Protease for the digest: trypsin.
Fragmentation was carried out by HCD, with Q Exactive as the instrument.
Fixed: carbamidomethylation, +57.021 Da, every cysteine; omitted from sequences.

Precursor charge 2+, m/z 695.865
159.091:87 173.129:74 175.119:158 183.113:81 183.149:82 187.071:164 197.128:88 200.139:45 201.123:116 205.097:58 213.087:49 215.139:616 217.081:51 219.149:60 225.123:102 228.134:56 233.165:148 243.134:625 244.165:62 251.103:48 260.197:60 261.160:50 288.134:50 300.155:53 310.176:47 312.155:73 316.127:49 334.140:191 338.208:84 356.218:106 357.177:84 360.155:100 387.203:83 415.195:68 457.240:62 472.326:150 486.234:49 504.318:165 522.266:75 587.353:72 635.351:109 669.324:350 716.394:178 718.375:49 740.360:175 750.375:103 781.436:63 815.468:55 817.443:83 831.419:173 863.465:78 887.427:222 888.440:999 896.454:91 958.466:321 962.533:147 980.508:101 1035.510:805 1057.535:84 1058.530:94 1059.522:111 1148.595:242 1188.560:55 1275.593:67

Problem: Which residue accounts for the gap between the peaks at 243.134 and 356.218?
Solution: Here the gap is 113.084, a match for leucine or isoleucine (L/I) with its residue mass of 113.084.

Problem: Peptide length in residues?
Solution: 12 residues in total.

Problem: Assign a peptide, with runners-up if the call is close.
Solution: ELLFGDEDALIR (99%)

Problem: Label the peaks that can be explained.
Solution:
- 175.119: y1
- 472.326: y4
- 587.353: y5
- 716.394: y6
- 831.419: y7
- 888.440: y8
- 1035.510: y9
- 1148.595: y10
- 243.134: b2
- 356.218: b3
- 225.123: b2-H2O
- 338.208: b3-H2O
- 215.139: a2
- 187.071: internal DA
- 205.097: internal FG
- 233.165: internal LF-CO
- 261.160: internal LF
- 300.155: internal DAL

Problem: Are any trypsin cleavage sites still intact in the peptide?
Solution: The peptide contains none.

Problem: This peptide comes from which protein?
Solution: Chaperone protein ClpB (clpB, O67588), residues 741 to 752.

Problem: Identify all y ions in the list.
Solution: y1, y4, y5, y6, y7, y8, y9 and y10.